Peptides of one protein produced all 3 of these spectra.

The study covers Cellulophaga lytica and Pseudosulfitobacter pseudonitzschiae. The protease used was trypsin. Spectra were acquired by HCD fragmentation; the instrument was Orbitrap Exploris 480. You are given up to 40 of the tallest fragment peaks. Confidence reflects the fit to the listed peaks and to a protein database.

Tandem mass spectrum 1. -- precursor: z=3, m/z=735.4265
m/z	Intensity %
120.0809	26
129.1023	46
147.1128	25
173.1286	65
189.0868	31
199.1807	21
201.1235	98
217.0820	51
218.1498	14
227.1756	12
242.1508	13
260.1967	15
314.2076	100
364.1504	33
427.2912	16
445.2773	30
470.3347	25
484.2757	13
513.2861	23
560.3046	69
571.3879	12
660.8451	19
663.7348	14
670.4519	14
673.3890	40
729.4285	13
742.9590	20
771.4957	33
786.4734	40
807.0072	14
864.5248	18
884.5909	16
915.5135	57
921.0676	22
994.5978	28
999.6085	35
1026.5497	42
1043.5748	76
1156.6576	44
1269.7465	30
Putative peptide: SEFLDKPFLKDLTVTPIIK
Probability: 0.99
Fragment ions: imm. F (120.0809); y1-H2O (129.1023); y1 (147.1128); a2 (189.0868); b2 (217.0820); y2 (260.1967); int LTV (314.2076); b3 (364.1504); y4 (470.3347); y5 (571.3879); b11 2+ (660.8451); y6 (670.4519); precursor-H2O 3+ (729.4285); y13 2+ (742.9590); y7 (771.4957); y14 2+ (807.0072); y15 2+ (864.5248); y8 (884.5909); y16 2+ (921.0676); y17 2+ (994.5978); y9 (999.6085)

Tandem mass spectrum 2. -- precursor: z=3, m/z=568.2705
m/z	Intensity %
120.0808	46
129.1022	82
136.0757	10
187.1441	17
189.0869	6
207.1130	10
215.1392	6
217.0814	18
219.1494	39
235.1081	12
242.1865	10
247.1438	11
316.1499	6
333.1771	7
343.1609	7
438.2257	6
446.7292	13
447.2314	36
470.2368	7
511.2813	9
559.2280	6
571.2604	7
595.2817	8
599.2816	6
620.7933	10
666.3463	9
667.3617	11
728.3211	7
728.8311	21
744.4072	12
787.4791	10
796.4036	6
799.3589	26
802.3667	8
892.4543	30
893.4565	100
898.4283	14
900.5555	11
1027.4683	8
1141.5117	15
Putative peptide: VFSEVNEVAEEHKAD
Probability: 0.99
Fragment ions: imm. F (120.0808); a2 (219.1494); b2 (247.1438); y3-NH3 (316.1499); y3 (333.1771); int EVN (343.1609); y4 (470.2368); y10 2+ (571.2604); y5 (599.2816); y11 2+ (620.7933); y6 (728.3211); y13 2+ (728.8311); y7 (799.3589); y14 2+ (802.3667); y8 (898.4283); y9 (1027.4683); y10 (1141.5117)

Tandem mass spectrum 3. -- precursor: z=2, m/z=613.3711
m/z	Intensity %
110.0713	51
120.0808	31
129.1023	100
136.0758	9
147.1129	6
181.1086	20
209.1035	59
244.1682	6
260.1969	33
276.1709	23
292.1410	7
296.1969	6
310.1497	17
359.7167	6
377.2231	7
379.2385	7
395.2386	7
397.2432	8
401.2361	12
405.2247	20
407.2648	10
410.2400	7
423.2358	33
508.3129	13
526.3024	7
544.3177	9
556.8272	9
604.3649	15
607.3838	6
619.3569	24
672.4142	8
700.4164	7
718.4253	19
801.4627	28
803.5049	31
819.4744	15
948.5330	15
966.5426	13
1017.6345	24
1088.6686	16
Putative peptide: HATIPVVTFKI
Probability: 0.99
Fragment ions: imm. H (110.0713); imm. F (120.0808); a2 (181.1086); b2 (209.1035); y2 (260.1969); int FK (276.1709); b3-H2O (292.1410); int PVV (296.1969); b3 (310.1497); b7 2+ (359.7167); a4 (395.2386); int PVVT (397.2432); b8-H2O 2+ (401.2361); b4-H2O (405.2247); y3 (407.2648); b8 2+ (410.2400); b4 (423.2358); y4 (508.3129); precursor-H2O 2+ (604.3649); y5 (607.3838); b6 (619.3569); b7-H2O (700.4164); b7 (718.4253); b8-H2O (801.4627); y7 (803.5049); b8 (819.4744); b9-H2O (948.5330); b9 (966.5426); y9 (1017.6345); y10 (1088.6686)

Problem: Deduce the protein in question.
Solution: UspA domain-containing protein (Celly_2212, F0RFQ8, Cellulophaga lytica).

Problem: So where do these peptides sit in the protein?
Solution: SEFLDKPFLKDLTVTPIIK (67-85), VFSEVNEVAEEHKAD (89-103), HATIPVVTFKI (262-272).

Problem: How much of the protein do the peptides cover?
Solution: 45 of 272 residues; coverage 17%.